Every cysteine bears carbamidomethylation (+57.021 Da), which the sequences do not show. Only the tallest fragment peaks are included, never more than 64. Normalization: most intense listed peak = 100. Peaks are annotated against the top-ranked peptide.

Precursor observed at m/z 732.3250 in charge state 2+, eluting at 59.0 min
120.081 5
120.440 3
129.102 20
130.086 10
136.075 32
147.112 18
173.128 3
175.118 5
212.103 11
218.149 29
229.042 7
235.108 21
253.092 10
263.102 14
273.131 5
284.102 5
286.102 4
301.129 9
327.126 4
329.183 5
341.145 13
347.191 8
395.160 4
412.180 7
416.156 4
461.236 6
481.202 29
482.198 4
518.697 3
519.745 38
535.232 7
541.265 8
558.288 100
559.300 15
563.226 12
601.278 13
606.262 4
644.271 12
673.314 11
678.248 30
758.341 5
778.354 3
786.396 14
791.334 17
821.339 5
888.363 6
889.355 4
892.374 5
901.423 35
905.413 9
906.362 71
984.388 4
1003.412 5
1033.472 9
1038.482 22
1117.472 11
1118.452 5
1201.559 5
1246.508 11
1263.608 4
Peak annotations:
147.112 → y1
218.149 → y2
347.191 → y3
461.236 → y4
558.288 → y5
673.314 → y6
786.396 → y7
901.423 → y8
1038.482 → y9
519.745 → y9 2+
601.278 → y10 2+
263.102 → b2
563.226 → b4
678.248 → b5
791.334 → b6
906.362 → b7
1003.412 → b8
1246.508 → b10
129.102 → y1-H2O
130.086 → y1-NH3
329.183 → y3-H2O
541.265 → y5-NH3
235.108 → a2
535.232 → a4
212.103 → internal-PN
253.092 → internal-HD
301.129 → internal-YH
341.145 → internal-PNE
412.180 → internal-PNEA
416.156 → internal-YHD
481.202 → internal-HDLD
120.081 → immonium F
136.075 → immonium Y
Match: DFYHDLDPNEAK
Confidence: 99%
Modified residues: none | Chemical formula: C65H90N16O23 | Monoisotopic mass: 1462.6365 Da | Precursor error: -0.7 ppm | Source protein: Heat shock 70 kDa protein 12A (HSPA12A, O43301) | Location: 120-131 | Organism: Homo sapiens | Neutral mass: 1462.635 Da | Order not fixed by the main ion series: D1-F2

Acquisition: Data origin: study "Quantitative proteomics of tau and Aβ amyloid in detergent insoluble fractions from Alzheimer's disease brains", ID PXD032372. Organism: Homo sapiens. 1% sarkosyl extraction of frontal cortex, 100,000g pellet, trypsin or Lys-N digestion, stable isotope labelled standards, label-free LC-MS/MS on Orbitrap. Experimental condition: material: frontal cortex; clinical group: Alzheimer's disease. Protease for the digest: trypsin. MS instrument: Orbitrap Eclipse | fragmentation: HCD.